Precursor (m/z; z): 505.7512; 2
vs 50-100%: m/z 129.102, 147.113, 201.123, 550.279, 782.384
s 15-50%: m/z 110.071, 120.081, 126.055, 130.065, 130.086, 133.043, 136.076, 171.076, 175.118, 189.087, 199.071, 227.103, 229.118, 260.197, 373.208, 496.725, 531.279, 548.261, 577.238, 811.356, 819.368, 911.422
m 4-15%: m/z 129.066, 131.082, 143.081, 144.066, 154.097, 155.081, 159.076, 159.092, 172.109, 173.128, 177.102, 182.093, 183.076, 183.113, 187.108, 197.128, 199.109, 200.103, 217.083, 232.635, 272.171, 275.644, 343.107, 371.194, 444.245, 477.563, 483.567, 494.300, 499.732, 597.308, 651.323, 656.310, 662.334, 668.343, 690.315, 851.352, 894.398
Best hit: VENACYALK
Certainty: 99%
PTMs: none; Bond coverage: 7 of 8
Fragment ions:
* 147.113 = y1
* 260.197 = y2
* 494.300 = y4
* 597.308 = y5
* 668.343 = y6
* 782.384 = y7
* 911.422 = y8
* 229.118 = b2
* 129.102 = y1-H2O
* 130.086 = y1-NH3
* 651.323 = y6-NH3
* 894.398 = y8-NH3
* 201.123 = a2
* 136.076 = imm(Y)

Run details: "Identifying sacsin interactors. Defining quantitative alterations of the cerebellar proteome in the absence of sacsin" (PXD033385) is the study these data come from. The study covers Homo sapiens and Mus musculus. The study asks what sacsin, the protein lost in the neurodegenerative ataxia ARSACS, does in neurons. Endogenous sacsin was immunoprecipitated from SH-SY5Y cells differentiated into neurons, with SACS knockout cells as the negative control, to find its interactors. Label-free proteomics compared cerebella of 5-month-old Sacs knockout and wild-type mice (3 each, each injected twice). Proteins were cut into peptides with trypsin. Ions fragmented via HCD.